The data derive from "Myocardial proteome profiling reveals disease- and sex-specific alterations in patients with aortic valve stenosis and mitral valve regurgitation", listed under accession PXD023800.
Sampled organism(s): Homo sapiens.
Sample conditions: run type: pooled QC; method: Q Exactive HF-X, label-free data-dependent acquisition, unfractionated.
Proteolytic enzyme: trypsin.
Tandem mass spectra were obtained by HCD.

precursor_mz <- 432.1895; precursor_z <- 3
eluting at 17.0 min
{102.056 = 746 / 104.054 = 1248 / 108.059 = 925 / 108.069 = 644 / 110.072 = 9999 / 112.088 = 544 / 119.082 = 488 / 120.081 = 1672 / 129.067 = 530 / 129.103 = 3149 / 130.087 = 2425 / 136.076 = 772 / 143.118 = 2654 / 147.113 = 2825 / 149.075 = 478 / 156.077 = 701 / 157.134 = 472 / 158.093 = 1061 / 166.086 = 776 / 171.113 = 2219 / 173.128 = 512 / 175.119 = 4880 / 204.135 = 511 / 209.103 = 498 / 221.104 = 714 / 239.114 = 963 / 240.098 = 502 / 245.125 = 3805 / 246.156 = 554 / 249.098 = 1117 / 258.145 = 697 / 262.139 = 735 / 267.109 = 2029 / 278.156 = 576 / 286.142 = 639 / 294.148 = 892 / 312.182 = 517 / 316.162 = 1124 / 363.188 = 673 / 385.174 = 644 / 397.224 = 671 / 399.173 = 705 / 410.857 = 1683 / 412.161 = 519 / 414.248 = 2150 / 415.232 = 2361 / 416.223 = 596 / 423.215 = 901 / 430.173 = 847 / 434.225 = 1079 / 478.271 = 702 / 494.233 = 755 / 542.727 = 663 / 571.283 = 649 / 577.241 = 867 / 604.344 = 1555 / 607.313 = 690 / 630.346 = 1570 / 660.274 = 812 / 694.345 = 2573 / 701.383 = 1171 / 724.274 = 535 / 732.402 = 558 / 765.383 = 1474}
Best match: HEYFM[Oxidation]HATDK - confident
Modified residues: oxidation on M5
Chemical formula: C57H79N15O18S
Calculated monoisotopic mass: 1293.5448 Da
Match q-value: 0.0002
Source protein: Dystroglycan 1 (DAG1, Q14118)
Location: 573-582
Organism: Homo sapiens
Observed mass: 1293.547 Da
Order not shown by the fragments: H1-E2
Peak annotations: 102.056 is immonium E; 104.054 is immonium M; 110.072 is immonium H; 120.081 is immonium F; 129.103 is y1-H2O; 130.087 is y1-NH3; 136.076 is immonium Y; 147.113 is y1; 209.103 is y4-NH3^2+; 239.114 is a2; 249.098 is b2-H2O; 262.139 is y2; 267.109 is b2; 286.142 is y5^2+; 363.188 is y3; 410.857 is prec-CH4SO^3+; 412.161 is b3-H2O; 430.173 is b3; 434.225 is y4; 571.283 is y5; 577.241 is b4; 660.274 is b5-CH4SO; 724.274 is b5